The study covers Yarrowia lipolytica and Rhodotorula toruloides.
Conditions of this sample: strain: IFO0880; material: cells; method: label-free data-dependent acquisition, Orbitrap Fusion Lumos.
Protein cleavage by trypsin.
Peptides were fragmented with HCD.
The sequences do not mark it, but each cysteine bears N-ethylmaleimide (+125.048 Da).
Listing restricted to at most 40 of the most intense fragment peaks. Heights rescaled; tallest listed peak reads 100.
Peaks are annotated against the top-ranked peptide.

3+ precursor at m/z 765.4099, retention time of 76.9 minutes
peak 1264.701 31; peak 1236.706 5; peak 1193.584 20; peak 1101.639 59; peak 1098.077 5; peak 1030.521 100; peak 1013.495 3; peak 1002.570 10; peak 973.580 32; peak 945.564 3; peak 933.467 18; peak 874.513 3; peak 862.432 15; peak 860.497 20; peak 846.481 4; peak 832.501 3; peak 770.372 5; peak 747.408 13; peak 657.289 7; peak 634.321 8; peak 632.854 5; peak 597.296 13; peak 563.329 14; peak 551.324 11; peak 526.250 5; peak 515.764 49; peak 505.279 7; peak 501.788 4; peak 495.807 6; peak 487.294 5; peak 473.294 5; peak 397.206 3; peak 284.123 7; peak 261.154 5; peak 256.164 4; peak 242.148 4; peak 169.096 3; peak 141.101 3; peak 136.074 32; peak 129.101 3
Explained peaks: 261.154 is y2 +NK, 505.279 is y4 +ML, 634.321 is y5 +E, 862.432 is y7 +DI, 933.467 is y8 +A, 1030.521 is y9 +P, 515.764 is y9(2+), 1193.584 is y10 +Y, 597.296 is y10(2+), 1098.077 is y20(2+), 256.164 is b3 +VGV, 563.329 is b6 +VAH, 747.408 is b8 +PS, 860.497 is b9 +L, 973.580 is b10 +L, 487.294 is b10(2+), 1101.639 is b11 +Q, 551.324 is b11(2+), 1264.701 is b12 +Y, 632.854 is b12(2+), 1013.495 is y9-NH3, 129.101 is a2, 832.501 is a9, 1236.706 is a12, 141.101 is PA-CO internal, 169.096 is PA internal, 242.148 is LQ internal, 284.123 is PAD internal, 397.206 is PADI internal, 526.250 is PADIE internal, 657.289 is PADIEM internal, 136.074 is immonium Y
Proposed sequence: VGVVAHPSLLQYPADIEMLNK - 99%
Modified residues: none
Chemical formula: C104H168N26O30S
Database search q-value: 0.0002
Observed mass: 2293.208 Da
Residues the ladder does not order: G2-V3, V4-H6, P7-S8, D15-I16, M18-L19, N20-K21